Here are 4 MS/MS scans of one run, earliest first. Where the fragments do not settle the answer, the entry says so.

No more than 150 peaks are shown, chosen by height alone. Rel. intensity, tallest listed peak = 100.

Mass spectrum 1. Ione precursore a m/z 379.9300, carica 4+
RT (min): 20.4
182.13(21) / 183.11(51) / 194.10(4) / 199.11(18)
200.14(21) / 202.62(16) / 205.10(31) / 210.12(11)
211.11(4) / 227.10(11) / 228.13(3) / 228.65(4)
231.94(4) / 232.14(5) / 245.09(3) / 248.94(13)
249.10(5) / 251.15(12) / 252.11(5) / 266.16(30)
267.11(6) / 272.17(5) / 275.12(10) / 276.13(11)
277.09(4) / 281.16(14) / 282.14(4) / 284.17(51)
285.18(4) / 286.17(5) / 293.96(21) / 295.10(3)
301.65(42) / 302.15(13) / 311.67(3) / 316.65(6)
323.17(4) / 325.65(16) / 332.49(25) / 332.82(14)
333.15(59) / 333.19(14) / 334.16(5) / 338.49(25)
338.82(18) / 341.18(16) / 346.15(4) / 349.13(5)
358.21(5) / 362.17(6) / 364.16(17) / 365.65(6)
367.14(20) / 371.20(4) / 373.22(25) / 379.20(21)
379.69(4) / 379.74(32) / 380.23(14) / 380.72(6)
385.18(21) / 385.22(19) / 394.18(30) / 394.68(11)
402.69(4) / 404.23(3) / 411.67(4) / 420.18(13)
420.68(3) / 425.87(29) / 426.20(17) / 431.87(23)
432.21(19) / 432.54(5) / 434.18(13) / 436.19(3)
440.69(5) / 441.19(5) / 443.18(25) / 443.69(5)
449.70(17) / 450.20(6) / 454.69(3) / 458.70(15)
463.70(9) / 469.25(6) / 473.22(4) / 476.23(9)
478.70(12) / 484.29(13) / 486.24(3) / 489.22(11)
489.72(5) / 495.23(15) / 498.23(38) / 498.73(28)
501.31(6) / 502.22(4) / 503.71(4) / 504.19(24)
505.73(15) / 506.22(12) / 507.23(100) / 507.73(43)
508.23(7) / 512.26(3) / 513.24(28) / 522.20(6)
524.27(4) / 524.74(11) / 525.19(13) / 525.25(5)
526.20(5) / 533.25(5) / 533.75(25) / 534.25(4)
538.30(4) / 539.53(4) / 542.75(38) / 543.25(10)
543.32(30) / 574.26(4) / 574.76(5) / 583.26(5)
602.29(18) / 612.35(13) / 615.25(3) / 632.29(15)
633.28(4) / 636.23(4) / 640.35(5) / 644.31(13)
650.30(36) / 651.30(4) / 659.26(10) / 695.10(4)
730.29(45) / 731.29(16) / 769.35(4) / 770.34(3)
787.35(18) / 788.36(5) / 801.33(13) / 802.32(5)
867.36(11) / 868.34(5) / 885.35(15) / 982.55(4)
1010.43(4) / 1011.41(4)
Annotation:
| m/z | ion |
|---|---|
| 507.23 | y8++ |
| 333.15 | b3 |
| 284.17 | y2 |
| 730.29 | PEHHND internal |
| 507.73 | y8++ isotope |
| 542.75 | y9++ |
| 498.23 | y8-H2O++ |
| 650.30 | y5 |
| 205.10 | b2 |
| 266.16 | y2-H2O |
| 394.18 | y6++ |
| 498.73 | y8-H2O++ isotope |
| 513.24 | y4 |
| 338.49 | y8+++ |
| 533.75 | y9-H2O++ |
| 504.19 | HHND internal |
| 385.18 | y6-H2O++ |
| 367.14 | HND internal |
| 338.82 | y8+++ isotope |
| 787.35 | y6 |
| 449.70 | y7-H2O++ |
| 364.16 | PEH internal |
| 731.29 | PEHHND internal isotope |
| 325.65 | y5++ |
| 458.70 | y7++ |
| 495.23 | y4-H2O |
| 632.29 | y5-H2O |
| 394.68 | y6++ isotope |
| 543.25 | y9++ isotope |
| 508.23 | y8++ 2nd isotope |
| 362.17 | y9+++ |
| 316.65 | y5-H2O++ |
| 450.20 | y7-H2O++ isotope |
| 334.16 | b3 isotope |
| 788.36 | y6 isotope |
| 534.25 | y9-H2O++ isotope |
| 285.18 | y2 isotope |
| 346.15 | PEH-H2O internal |
| 769.35 | y6-H2O |
| 770.34 | y6-NH3 |
| 486.24 | b5-NH3 |
Peptide call: GFQVAPEHHNDHK at M+1
Match confidence: leaning, 75%
Lower-ranked matches: GFQ[+0.9840]VAPEHHNDHK (doubtful, 15%)
The extra dalton could be deamidation or an isotope peak.

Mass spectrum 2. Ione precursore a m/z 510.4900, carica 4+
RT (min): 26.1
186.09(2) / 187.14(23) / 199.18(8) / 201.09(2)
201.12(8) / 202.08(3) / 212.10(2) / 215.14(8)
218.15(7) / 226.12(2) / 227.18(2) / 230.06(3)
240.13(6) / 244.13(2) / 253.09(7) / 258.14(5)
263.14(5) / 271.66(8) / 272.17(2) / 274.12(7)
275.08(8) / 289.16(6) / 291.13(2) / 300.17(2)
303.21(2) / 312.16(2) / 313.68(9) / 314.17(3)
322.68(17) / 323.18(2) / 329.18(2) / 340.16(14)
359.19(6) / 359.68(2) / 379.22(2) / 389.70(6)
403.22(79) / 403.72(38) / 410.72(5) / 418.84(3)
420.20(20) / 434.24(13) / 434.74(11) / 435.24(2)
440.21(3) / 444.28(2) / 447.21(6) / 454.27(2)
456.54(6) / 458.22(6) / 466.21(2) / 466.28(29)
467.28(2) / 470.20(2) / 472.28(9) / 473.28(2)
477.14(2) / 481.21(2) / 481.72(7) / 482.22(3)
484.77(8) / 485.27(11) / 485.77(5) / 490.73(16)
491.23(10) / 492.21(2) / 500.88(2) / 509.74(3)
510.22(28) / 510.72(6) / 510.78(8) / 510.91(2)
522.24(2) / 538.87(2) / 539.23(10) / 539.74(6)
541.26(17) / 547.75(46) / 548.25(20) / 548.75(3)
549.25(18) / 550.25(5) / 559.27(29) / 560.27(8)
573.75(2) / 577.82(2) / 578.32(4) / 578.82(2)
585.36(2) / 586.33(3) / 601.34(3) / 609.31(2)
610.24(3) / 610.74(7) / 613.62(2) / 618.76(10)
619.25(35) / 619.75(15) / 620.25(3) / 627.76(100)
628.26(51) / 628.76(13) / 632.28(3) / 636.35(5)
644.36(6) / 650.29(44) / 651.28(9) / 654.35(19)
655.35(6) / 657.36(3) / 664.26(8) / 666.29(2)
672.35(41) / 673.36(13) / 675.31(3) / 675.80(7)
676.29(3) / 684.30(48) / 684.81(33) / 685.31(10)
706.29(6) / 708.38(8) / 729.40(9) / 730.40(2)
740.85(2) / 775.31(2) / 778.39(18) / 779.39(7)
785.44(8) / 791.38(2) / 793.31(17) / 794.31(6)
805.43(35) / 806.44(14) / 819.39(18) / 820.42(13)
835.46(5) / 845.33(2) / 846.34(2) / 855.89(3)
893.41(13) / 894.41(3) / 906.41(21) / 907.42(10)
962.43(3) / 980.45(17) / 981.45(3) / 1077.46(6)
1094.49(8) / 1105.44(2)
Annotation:
| m/z | ion |
|---|---|
| 627.76 | y10++ |
| 628.26 | y10++ isotope |
| 684.30 | y11++ |
| 547.75 | y9++ |
| 650.29 | y5 |
| 672.35 | b6 |
| 619.25 | y10-NH3++ |
| 684.81 | y11++ isotope |
| 559.27 | b5 |
| 187.14 | TI-CO internal |
| 548.25 | y9++ isotope |
| 420.20 | y3 |
| 654.35 | b6-H2O |
| 778.39 | y6 |
| 980.45 | y8 |
| 541.26 | b5-H2O |
| 490.73 | y8++ |
| 619.75 | y10-NH3++ isotope |
| 628.76 | y10++ 2nd isotope |
| 673.36 | b6 isotope |
| 893.41 | y7 |
| 491.23 | y8++ isotope |
| 539.23 | y9-NH3++ |
| 685.31 | y11++ 2nd isotope |
| 618.76 | y10-H2O++ |
| 472.28 | KETI internal |
| 560.27 | b5 isotope |
| 1094.49 | y9 |
| 275.08 | C[+57.0215]N internal |
| 785.44 | b7 |
| 199.18 | IL-CO internal |
| 215.14 | TI internal |
| 779.39 | y6 isotope |
| 481.72 | y8-H2O++ |
| 675.80 | y11-NH3++ |
| 274.12 | LC[+57.0215] internal |
| 359.19 | KET internal |
| 240.13 | EK-H2O internal |
| 644.36 | a6 |
| 389.70 | y6++ |
| 458.22 | b4 |
| 655.35 | b6-H2O isotope |
| 289.16 | y2 |
| 1077.46 | y9-NH3 |
| 539.74 | y9-NH3++ isotope |
| 456.54 | y11+++ |
| 447.21 | y7++ |
| 258.14 | EK internal |
| 981.45 | y8 isotope |
| 620.25 | y10-NH3++ 2nd isotope |
| 440.21 | b4-H2O |
| 632.28 | y5-H2O |
| 418.84 | y10+++ |
| 548.75 | y9++ 2nd isotope |
| 675.31 | y11-H2O++ |
| 962.43 | y8-H2O |
| 482.22 | y8-H2O++ isotope |
| 894.41 | y7 isotope |
| 855.89 | y14++ |
| 202.08 | NS internal |
| 201.09 | b2 |
| 477.14 | C[+57.0215]NSD internal |
| 329.18 | b3 |
| 227.18 | IL internal |
| 613.62 | y15+++ |
| 740.85 | y12++ |
| 244.13 | DK internal |
| 473.28 | KETI internal isotope |
| 791.38 | y13++ |
Peptide call: AEKETILC[+57.0215]NSDKTEMNR
Match confidence: fairly confident, 90%

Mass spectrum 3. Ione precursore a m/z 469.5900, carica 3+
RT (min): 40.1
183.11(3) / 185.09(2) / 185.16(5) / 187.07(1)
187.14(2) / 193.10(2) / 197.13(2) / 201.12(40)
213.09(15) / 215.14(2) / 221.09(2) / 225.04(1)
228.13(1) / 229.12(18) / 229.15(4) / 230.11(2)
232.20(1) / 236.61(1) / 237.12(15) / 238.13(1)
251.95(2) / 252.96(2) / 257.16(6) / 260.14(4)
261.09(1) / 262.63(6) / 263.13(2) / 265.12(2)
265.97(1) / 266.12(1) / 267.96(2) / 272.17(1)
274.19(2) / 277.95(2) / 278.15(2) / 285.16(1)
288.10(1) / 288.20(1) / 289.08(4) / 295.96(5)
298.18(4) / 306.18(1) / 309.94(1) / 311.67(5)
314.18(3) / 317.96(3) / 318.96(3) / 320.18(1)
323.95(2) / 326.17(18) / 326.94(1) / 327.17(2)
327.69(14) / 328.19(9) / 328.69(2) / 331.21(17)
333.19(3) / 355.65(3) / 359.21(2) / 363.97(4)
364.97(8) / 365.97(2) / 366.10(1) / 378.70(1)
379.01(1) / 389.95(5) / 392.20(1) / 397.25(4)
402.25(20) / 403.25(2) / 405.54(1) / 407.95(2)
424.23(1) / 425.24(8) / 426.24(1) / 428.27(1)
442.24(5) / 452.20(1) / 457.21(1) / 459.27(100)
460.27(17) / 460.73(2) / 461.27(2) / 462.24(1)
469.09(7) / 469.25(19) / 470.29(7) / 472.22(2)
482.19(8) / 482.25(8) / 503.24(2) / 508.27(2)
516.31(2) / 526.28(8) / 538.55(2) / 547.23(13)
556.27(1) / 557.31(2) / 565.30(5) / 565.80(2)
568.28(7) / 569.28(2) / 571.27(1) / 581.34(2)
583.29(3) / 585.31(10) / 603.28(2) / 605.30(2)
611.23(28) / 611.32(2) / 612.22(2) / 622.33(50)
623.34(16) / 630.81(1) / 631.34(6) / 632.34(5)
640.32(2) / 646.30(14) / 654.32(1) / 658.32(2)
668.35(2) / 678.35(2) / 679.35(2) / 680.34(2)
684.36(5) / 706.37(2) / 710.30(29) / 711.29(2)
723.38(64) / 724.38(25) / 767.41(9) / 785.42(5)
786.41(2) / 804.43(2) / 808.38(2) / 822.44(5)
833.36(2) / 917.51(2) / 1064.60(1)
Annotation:
| m/z | ion |
|---|---|
| 459.27 | y5 |
| 723.38 | y7 |
| 622.33 | y6 |
| 201.12 | VT internal |
| 724.38 | y7 isotope |
| 402.25 | y4 |
| 326.17 | PDI internal |
| 229.12 | DI internal |
| 331.21 | y3 |
| 460.27 | y5 isotope |
| 623.34 | y6 isotope |
| 213.09 | PD internal |
| 237.12 | TY-CO internal |
| 585.31 | b5 |
| 328.19 | DIV internal |
| 767.41 | b7-H2O |
| 425.24 | PDIV internal |
| 568.28 | b5-NH3 |
| 257.16 | y2-NH3 |
| 785.42 | b7 |
| 311.67 | y6++ |
| 442.24 | y5-NH3 |
| 822.44 | y8 |
| 565.30 | y11-H2O++ |
| 260.14 | b2 |
| 183.11 | VT-H2O internal |
| 314.18 | y3-NH3 |
| 557.31 | a5 |
| 185.09 | PD-CO internal |
| 221.09 | YG internal |
| 265.12 | TY internal |
| 274.19 | y2 |
| 804.43 | y8-H2O |
| 472.22 | b4 |
| 569.28 | b5-NH3 isotope |
| 327.17 | PDI internal isotope |
| 403.25 | y4 isotope |
| 461.27 | y5 2nd isotope |
| 193.10 | YG-CO internal |
| 565.80 | y11-H2O++ isotope |
| 917.51 | y9-H2O |
| 605.30 | y6-NH3 |
| 238.13 | TY-CO internal isotope |
| 236.61 | b4++ |
| 285.16 | GAGV internal |
| 228.13 | AGV internal |
Peptide call: MKPDIVTYGAGVR
Match confidence: confident, 99%

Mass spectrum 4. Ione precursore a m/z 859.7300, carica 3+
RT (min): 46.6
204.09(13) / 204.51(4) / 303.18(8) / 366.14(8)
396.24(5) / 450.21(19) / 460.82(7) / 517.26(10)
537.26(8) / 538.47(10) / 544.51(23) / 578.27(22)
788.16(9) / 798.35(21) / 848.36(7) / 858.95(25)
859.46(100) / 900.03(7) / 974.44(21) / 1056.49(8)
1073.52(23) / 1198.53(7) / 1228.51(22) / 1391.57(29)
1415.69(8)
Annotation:
| m/z | ion |
|---|---|
| 1391.57 | y11 |
| 1073.52 | b10 |
| 1228.51 | y10 |
| 578.27 | y4 |
| 798.35 | y6 |
| 974.44 | b9 |
| 450.21 | y3 |
| 517.26 | b5 |
| 1056.49 | b10-NH3 |
| 303.18 | y2 |
Peptide call: TSTNLNSQQVIYSDNNGYQM[+15.9949]QR
Match confidence: fairly confident, 90%

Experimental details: The sample is from Homo sapiens. Recorded for this sample: material: exosomes (extracellular vesicles) from AML blasts; clinical group: acute myeloid leukemia; method: LC-MS/MS, Q Exactive. The peptides result from digestion with trypsin. Peptides were fragmented with HCD.